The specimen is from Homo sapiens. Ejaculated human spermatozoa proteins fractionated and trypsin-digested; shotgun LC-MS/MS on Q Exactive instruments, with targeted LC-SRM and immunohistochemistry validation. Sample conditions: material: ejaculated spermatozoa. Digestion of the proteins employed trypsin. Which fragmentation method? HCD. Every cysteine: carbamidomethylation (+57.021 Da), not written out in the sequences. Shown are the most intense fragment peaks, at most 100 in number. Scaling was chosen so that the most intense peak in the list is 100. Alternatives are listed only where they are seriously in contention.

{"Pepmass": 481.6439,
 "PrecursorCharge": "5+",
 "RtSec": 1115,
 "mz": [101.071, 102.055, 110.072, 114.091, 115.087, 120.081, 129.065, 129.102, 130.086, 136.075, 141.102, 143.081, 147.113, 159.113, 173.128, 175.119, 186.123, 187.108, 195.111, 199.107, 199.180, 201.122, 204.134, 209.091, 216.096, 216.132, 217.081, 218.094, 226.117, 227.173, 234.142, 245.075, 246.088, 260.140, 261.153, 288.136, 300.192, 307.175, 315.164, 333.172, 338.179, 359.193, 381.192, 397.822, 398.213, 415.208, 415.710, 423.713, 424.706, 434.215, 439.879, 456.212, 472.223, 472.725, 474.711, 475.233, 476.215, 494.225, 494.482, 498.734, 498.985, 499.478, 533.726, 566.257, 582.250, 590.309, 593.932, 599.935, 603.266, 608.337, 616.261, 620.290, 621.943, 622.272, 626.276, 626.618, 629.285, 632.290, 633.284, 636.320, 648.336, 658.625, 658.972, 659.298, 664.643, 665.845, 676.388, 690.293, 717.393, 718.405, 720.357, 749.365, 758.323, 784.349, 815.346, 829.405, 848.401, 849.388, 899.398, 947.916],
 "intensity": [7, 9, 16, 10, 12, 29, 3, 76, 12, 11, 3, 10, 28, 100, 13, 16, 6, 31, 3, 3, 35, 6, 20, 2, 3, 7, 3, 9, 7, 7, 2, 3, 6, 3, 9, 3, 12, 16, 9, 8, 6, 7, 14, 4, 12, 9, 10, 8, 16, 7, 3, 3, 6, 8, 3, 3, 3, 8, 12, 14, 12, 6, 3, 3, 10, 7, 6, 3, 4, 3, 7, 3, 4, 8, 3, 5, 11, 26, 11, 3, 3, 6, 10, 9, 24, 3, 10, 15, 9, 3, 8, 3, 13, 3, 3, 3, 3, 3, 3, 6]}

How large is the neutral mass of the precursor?
First m/z − 1.00728, then × 5: 2403.183 Da.

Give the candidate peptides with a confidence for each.
SVLIPPTETNRDHDTDSKHNK
How sure: very strong, 99%

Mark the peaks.
* 147.113 = y1 +K
* 261.153 = y2 +N
* 398.213 = y3 +H
* 307.175 = y5²⁺ +SK
* 829.405 = y7 +TD
* 415.208 = y7²⁺
* 472.725 = y8²⁺ +D
* 784.349 = y13²⁺
* 566.257 = y14³⁺ +E
* 899.398 = y15²⁺ +T
* 599.935 = y15³⁺
* 632.290 = y16³⁺ +P
* 664.643 = y17³⁺ +P
* 187.108 = b2 +SV
* 300.192 = b3 +L
* 129.102 = y1-H2O
* 130.086 = y1-NH3
* 381.192 = y3-NH3
* 159.113 = a2
* 102.055 = imm E
* 110.072 = imm H
* 415.710 = y7²⁺+i

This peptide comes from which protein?
Serine/threonine-protein phosphatase with EF-hands 1 (PPEF1, O14829), residues 307 to 327.

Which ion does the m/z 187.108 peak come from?
The ion observed at m/z 187.108 is b2. It represents the first 2 residues (SV), charge 1+.

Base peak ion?
The peak at m/z 159.113 belongs to a2, i.e. the first 2 residues (SV), charge 1+, minus CO.

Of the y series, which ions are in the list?
y1, y2, y3, y5, y7, y8, y13, y14, y15, y16 and y17.